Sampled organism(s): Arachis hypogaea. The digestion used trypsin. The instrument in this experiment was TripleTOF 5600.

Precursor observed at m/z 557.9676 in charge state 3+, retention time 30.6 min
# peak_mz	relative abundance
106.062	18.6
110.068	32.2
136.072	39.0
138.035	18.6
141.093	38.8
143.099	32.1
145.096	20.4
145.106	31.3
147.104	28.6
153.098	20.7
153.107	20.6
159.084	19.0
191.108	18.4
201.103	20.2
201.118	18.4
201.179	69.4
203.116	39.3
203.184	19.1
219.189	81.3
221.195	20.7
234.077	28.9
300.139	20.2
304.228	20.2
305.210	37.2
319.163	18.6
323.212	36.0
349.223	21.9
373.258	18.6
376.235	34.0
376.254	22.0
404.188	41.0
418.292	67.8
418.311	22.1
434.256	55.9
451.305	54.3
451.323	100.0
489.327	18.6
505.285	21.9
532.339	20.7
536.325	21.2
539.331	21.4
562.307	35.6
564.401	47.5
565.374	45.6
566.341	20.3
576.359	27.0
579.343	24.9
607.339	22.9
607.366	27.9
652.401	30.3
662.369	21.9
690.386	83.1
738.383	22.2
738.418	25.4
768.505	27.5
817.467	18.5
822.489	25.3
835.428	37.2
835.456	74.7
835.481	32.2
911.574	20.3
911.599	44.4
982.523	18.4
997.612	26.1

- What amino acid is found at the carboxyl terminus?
  Arginine, R.

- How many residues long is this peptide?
  The peptide has 12 residues.

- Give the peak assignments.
  373.258: y3, 434.256: b1, 505.285: b2, 536.325: y4, 562.307: b3, 607.366: y5, 690.386: b4, 738.383: y6, 835.456: y7, 982.523: y8

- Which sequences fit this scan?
  (itraq8)-EAGQFPMAYVVR
Probability: 0.99
Next best: none in contention

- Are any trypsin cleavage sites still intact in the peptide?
  Missed cleavages: none.

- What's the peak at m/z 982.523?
  m/z 982.523 is identified as y8, representing the last 8 residues (FPMAYVVR), charge 1+.

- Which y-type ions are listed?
  y3, y4, y5, y6, y7 and y8.